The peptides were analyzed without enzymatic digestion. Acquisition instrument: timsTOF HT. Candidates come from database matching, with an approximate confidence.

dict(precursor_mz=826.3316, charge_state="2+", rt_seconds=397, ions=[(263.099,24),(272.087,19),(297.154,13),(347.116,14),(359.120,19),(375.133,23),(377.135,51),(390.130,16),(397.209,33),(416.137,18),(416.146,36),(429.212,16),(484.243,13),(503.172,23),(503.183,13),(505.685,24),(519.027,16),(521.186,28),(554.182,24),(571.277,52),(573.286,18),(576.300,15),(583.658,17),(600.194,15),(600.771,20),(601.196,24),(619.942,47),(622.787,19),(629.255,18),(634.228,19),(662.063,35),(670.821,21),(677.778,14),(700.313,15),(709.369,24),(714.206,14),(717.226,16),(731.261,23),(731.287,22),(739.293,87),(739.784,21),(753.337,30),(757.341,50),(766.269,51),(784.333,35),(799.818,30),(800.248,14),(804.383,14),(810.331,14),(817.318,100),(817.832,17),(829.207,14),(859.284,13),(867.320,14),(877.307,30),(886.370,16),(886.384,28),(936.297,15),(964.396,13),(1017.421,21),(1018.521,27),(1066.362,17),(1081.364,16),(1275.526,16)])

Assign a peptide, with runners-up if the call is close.
#1 SSSDGSNMEGESSYSK (confidence 90%)

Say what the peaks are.
m/z 397.209: y3+
m/z 484.243: y4+
m/z 571.277: y5+
m/z 700.313: y6+
m/z 757.341: y7+
m/z 886.384: y8+
m/z 1017.421: y9+
m/z 1275.526: y12+
m/z 739.293: y14++
m/z 377.135: b4+
m/z 521.186: b6+
m/z 766.269: b8+
m/z 629.255: y12-H2O++
m/z 359.120: b4-H2O+
m/z 416.137: b5-H2O+
m/z 503.172: b6-H2O+
m/z 877.307: b9-H2O+
m/z 817.318: precursor-H2O++
m/z 375.133: internal NME

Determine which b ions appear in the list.
b4, b6 and b8.

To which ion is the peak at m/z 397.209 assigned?
The peak at m/z 397.209 comes from y3+, that is, the last 3 residues (YSK), charge 1+.